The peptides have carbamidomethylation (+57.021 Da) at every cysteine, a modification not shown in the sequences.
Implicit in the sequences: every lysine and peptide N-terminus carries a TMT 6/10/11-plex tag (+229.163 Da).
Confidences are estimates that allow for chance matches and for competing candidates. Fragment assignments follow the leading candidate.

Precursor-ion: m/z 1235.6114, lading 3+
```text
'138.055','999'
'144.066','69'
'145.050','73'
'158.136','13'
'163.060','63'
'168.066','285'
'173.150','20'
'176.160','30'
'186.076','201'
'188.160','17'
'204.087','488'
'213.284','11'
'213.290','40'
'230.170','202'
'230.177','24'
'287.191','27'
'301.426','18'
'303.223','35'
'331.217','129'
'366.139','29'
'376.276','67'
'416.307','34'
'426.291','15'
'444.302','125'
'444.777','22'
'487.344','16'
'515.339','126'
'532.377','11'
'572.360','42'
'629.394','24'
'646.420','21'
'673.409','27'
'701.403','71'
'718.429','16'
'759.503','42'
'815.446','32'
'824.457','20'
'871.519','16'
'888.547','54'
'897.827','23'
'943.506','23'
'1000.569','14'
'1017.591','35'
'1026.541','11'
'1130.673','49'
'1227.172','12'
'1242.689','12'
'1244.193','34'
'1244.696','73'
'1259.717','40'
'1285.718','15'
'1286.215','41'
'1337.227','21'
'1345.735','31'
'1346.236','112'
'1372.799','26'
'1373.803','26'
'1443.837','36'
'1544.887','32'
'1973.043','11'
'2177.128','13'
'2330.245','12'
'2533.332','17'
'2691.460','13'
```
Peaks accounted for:
138.055 HexNAc fragment
144.066 HexNAc fragment
168.066 HexNAc-2H2O
186.076 HexNAc-H2O
204.087 HexNAc
230.170 whole tag
303.223 a1+
331.217 b1+
366.139 HexHexNAc
376.276 y1+
416.307 a2+
426.291 b2-H2O+
444.302 b2+
444.777 y5++
487.344 a3+
515.339 b3+
532.377 y2+
572.360 b4+
629.394 y3-NH3+
646.420 y3+
673.409 a5+
701.403 b5+
759.503 y4+
815.446 b6+
871.519 y5-NH3+
888.547 y5+
943.506 b7+
1000.569 y6-NH3+
1017.591 y6+
1026.541 b8-H2O+
1130.673 y7+
1242.689 y8-NH3+
1244.193 Y0++
1244.696 Y0++ isotope
1259.717 y8+
1345.735 Y1++
1346.236 Y1++ isotope
1372.799 y9+
1373.803 y9+ isotope
1443.837 y10+
1544.887 y11+
1973.043 y15+
First choice: TLAGEN[+1216.4229]QTALEIEELNRK as its M+1 isotope (90%)
Mods: an N-glycan of composition HexNAc2Hex5 on N6
Molecular formula: C147[13C]8H261N29[15N]2O71
Monoisotopic mass: 3702.7975 Da
Protein: Laminin subunit gamma-1 (Lamc1, P02468)
Position in protein: 1216-1233
Residues whose order the peaks leave open: none

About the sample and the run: This sample is of Mus musculus origin. Conditions of this sample: run type: fraction series; material: hippocampus; time: 12 months of age; extract: RIPA-insoluble fraction (8 M urea, 2% SDS); tmt mix: wild type and N40K transgenic; fraction: 35. The digestion used trypsin. Acquisition details: instrument Q Exactive HF, fragmentation HCD.